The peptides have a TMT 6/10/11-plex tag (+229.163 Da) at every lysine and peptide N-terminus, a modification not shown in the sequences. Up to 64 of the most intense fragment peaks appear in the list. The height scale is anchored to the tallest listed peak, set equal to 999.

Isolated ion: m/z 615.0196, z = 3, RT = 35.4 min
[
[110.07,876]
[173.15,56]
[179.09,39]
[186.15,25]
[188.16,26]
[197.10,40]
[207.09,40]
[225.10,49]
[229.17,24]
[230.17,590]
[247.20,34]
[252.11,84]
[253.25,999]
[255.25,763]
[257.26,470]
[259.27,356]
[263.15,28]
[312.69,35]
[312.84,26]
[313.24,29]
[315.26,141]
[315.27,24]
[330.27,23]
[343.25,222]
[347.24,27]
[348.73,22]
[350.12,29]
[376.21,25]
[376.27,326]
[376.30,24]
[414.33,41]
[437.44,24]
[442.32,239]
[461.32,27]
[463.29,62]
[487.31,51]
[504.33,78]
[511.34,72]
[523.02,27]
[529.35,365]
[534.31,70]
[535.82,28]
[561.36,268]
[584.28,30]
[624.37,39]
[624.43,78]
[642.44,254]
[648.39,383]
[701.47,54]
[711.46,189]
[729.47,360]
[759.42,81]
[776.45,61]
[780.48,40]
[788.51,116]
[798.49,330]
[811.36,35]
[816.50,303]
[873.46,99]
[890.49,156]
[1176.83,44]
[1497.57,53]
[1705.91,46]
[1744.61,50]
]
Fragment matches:
y1 +K: 376.27
y2 +Q: 504.33
y3 +G: 561.36
y4 +S: 648.39
y5 +Q: 776.45
y6 +N: 890.49
b1 +L: 343.25
b2 +V: 442.32
b3 +S: 529.35
b4 +L: 642.44
b5 +S: 729.47
b6 +S: 816.50
b8(2+) +HN: 534.31
y2-NH3: 487.31
y5-NH3: 759.42
y6-NH3: 873.46
b3-H2O: 511.34
b4-H2O: 624.43
b5-H2O: 711.46
b6-H2O: 798.49
a1: 315.26
a2: 414.33
a5: 701.47
a6: 788.51
internal SH-CO: 197.10
internal SH-H2O: 207.09
internal SH: 225.10
internal HN: 252.11
imm(H): 110.07
tag ion: 230.17
What it could be:
- LVSLSSHNQSGQK, 99%
Modified residues: only the fixed ones; Formula: C73[13C]8H137N21[15N]2O25; Calculated mass: 1842.0365 Da; Error: +0.3 ppm; Bonds covered: 12 of 12; Protein's organism: Pisum sativum

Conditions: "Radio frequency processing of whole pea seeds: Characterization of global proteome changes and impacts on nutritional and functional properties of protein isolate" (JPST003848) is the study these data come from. This sample is of Lathyrus oleraceus subsp. oleraceus origin. Experimental condition: material: seed protein isolate. Cleavage enzyme: trypsin. The instrument in this experiment was Q Exactive.